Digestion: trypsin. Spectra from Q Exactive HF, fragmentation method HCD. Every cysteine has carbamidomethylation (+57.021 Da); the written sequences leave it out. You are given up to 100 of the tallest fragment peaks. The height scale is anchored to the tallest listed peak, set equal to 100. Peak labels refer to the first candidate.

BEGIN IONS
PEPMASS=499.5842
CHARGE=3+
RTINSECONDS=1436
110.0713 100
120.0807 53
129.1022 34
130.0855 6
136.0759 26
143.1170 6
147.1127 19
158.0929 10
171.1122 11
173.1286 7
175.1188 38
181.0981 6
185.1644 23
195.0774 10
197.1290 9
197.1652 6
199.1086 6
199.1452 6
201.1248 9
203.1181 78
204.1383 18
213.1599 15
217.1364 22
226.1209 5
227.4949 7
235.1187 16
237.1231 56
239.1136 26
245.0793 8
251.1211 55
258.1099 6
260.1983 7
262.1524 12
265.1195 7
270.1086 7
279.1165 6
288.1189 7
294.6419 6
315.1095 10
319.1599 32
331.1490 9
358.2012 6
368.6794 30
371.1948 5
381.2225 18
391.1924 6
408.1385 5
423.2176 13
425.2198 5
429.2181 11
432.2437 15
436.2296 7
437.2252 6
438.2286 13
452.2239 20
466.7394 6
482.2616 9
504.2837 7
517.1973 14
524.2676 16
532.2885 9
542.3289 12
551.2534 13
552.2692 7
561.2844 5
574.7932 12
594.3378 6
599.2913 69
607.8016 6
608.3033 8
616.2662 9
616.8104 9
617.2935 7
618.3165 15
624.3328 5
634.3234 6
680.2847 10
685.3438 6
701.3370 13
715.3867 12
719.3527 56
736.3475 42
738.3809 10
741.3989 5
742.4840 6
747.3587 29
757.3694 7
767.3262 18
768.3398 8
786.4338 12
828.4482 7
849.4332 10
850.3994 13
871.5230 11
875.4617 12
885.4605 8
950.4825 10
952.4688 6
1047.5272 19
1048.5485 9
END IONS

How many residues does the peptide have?
The peptide has 12 residues.

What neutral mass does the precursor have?
Take the m/z, subtract 1.00728, multiply what remains by 3, and you get 1495.731 Da.

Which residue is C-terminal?
R, that is, arginine.

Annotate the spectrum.
175.12 [y1] | 452.22 [y3] | 599.29 [y4] | 736.35 [y5] | 368.68 [y5²⁺] | 849.43 [y6] | 425.22 [y6²⁺] | 950.48 [y7] | 1047.53 [y8] | 524.27 [y8²⁺] | 574.79 [y9²⁺] | 429.22 [y10³⁺] | 158.09 [y1-NH3] | 466.74 [y7-H2O²⁺] | 634.32 [y10-H2O²⁺] | 195.08 [b2-NH3] | 331.15 [b3-H2O] | 110.07 [H immonium] | 120.08 [F immonium] | 136.08 [Y immonium]

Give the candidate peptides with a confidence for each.
NPHTPTIHFNYR (almost certain)